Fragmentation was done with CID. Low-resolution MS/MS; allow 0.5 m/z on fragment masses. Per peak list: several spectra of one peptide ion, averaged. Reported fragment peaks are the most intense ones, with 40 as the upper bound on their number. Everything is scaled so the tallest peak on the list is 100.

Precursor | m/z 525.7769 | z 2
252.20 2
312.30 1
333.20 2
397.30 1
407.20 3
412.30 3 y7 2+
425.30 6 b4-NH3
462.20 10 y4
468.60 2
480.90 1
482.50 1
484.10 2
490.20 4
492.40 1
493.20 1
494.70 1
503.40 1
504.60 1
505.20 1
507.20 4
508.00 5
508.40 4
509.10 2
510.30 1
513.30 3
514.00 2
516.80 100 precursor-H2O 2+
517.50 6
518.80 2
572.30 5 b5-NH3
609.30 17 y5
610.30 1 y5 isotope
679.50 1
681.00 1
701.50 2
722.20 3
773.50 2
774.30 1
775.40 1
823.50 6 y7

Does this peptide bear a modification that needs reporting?
No.

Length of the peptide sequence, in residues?
The peptide is 9 residues long.

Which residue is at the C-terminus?
K, lysine.

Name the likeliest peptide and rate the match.
QVTLFEEGK
Estimated confidence: very high

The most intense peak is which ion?
m/z 516.80 is precursor-H2O 2+: the whole peptide after loss of water.

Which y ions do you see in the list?
y4, y5 and y7.

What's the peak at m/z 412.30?
Assignment for m/z 412.30: y7 2+, i.e. the last 7 residues (TLFEEGK), charge 2+.

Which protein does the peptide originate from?
Dolichyl-diphosphooligosaccharide--protein glycosyltransferase subunit stt3 (stt3, O94335), residues 727 to 735.